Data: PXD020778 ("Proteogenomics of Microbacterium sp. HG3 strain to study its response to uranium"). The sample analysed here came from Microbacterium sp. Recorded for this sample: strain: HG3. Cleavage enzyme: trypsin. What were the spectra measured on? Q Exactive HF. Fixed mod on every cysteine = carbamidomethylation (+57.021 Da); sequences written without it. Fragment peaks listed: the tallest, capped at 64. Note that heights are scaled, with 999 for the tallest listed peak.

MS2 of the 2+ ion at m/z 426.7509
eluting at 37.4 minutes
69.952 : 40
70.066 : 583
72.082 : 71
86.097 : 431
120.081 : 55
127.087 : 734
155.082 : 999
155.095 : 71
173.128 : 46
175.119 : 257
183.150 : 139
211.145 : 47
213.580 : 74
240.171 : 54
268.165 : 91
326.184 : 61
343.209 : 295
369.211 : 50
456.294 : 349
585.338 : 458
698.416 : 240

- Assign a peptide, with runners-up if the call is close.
  GPLELPAR
Chance of being right: 0.99

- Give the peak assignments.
  70.066 (immonium P), 86.097 (immonium L/I), 127.087 (a2), 155.082 (b2), 175.119 (y1), 183.150 (internal-PL-CO), 211.145 (internal-PL), 240.171 (a3), 268.165 (b3), 326.184 (y3-NH3), 343.209 (y3), 456.294 (y4), 585.338 (y5), 698.416 (y6)

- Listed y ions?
  y1, y3, y4, y5 and y6.

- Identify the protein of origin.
  Alpha/beta hydrolase (PWF71_08835, A0AAJ5V9P6, Microbacterium maritypicum), residues 7 to 14; number of other genes with the same peptide: 3.

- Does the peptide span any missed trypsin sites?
  None were missed.

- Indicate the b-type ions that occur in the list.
  b2 and b3.